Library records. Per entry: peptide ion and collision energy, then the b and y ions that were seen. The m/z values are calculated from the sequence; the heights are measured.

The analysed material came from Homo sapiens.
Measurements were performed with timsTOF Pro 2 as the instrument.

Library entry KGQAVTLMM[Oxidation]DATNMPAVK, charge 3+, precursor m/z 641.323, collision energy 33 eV
314.182 : 452 b3
414.271 : 1000 y4
484.288 : 300 b5
488.751 : 484 b9 2+
545.312 : 830 y5
546.265 : 277 b10 2+
547.254 : 410 y10 2+
585.336 : 378 b6
659.354 : 709 y6
698.420 : 811 b7
760.402 : 535 y7
829.460 : 323 b8
831.439 : 350 y8
946.466 : 442 y9
976.495 : 189 b9
1093.502 : 235 y10
1224.542 : 129 y11

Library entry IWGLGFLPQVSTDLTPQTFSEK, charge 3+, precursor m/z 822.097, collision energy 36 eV
300.171 : 832 b2
470.276 : 740 b4
739.362 : 1000 y6
787.450 : 378 b7
836.415 : 488 y7
839.420 : 933 y15 2+
895.962 : 529 y16 2+
937.463 : 244 y8
1050.547 : 294 y9
1054.549 : 883 y19 2+
1083.060 : 420 y20 2+

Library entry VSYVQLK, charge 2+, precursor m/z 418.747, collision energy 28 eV
350.171 : 206 b3
388.255 : 440 y3
487.324 : 1000 y4
650.387 : 383 y5
737.419 : 497 y6